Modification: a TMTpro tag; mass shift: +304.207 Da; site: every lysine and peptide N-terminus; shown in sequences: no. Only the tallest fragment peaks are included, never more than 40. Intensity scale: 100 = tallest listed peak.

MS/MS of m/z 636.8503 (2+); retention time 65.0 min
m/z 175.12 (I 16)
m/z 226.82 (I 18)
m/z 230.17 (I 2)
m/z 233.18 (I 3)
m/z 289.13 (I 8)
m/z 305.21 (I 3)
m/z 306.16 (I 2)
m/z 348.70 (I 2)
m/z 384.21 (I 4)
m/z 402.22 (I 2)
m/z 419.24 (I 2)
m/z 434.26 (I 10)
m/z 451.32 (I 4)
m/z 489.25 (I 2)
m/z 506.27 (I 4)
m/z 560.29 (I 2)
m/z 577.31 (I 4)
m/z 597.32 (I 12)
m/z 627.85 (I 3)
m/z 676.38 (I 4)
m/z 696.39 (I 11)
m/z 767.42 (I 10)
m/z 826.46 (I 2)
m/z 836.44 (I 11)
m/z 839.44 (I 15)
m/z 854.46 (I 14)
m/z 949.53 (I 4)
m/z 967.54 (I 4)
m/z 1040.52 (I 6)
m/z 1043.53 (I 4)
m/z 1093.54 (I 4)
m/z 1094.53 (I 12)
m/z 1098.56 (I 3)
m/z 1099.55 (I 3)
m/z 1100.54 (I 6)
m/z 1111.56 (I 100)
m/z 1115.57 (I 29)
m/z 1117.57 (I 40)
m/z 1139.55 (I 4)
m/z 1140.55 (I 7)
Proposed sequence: EYVASLMR 99%
Monoisotopic mass: 1271.6868 Da
Precursor mass error: -0.6 ppm
Explained intensity: 36%
Bond coverage: 7 of 7
Protein's organism: Bdellovibrio bacteriovorus
Observed mass: 1271.686 Da
Order not fixed by the main ion series: none
Interpreted peaks:
y1	175.12
y7	839.44
b5	854.46
b2	597.32
b3	696.39
b5-H2O	836.44
b1	434.26
b4	767.42
y2-NH3	289.13
y5	577.31
y6	676.38
b6	967.54
y4	506.27
b6-H2O	949.53
precursor-H2O++	627.85
tag ion	305.21
y3-NH3	402.22
y5-NH3	560.29
y2	306.16
y3	419.24
y4-NH3	489.25
a5	826.46

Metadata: The biological source of the sample is Bdellovibrio bacteriovorus HD100. Conditions of this sample: strain: HD100 and K-12 MG1655; material: cell pellet; genotype: wild type; medium: Ca/HEPES buffer. Digestion protease: trypsin. Acquisition was done on Orbitrap Fusion Lumos.